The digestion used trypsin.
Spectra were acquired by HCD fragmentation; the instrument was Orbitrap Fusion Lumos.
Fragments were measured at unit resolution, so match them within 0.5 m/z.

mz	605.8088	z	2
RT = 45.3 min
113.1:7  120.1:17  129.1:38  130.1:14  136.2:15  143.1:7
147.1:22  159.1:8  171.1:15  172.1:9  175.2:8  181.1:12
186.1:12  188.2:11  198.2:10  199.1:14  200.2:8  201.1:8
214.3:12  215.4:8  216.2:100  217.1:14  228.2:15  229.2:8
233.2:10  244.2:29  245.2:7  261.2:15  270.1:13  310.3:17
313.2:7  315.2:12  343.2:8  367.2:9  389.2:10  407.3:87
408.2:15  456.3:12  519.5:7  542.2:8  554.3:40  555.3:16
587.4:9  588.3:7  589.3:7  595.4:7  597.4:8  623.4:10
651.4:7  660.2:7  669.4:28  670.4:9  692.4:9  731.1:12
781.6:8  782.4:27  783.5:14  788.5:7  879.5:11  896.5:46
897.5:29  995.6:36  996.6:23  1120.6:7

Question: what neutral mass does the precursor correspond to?
1209.603 Da, found by subtracting 1.00728 from the m/z and multiplying the difference by 2.

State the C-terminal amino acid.
It is lysine (K).

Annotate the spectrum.
147.1 is y1, 310.3 is y2, 407.3 is y3, 554.3 is y4, 669.4 is y5, 782.4 is y6, 896.5 is y7, 995.6 is y8, 216.2 is b2, 315.2 is b3, 129.1 is y1-H2O, 389.2 is y3-H2O, 651.4 is y5-H2O, 879.5 is y7-NH3, 198.2 is b2-H2O, 199.1 is b2-NH3, 188.2 is a2, 120.1 is immonium F, 136.2 is immonium Y, 408.2 is y3 M+1, 555.3 is y4 M+1, 670.4 is y5 M+1, 783.5 is y6 M+1, 897.5 is y7 M+1, 996.6 is y8 M+1

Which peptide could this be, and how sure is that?
TNVNLDFPYK, very high, 99%